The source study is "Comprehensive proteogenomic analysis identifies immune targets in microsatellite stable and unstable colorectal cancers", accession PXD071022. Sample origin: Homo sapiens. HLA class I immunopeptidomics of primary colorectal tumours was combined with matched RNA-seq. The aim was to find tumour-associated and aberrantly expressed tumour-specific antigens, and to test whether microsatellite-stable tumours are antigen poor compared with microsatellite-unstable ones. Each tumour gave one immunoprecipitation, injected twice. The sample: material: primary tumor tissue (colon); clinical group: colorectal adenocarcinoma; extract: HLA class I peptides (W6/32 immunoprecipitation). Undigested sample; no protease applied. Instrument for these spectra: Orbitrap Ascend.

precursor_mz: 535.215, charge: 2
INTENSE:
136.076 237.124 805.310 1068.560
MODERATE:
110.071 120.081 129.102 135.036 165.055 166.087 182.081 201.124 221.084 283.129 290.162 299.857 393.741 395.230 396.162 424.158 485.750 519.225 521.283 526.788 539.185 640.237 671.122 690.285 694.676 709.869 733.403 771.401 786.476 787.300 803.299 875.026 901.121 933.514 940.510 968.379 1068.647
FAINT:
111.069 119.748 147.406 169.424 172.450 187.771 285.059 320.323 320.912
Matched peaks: 166.087 y1, 519.225 y4, 690.285 y6, 805.310 y7, 968.379 y8, 803.299 b7, 787.300 y7-H2O, 237.124 a2, 424.158 int. DGNH, 110.071 immonium H, 120.081 immonium F, 136.076 immonium Y
Peptide: TYDGNHDTF
Chance of being right: 0.99
Alternatives: none found
PTMs: none; Neutral mass: 1068.415 Da; Stretches of unproven order: G4-N5, H6-D7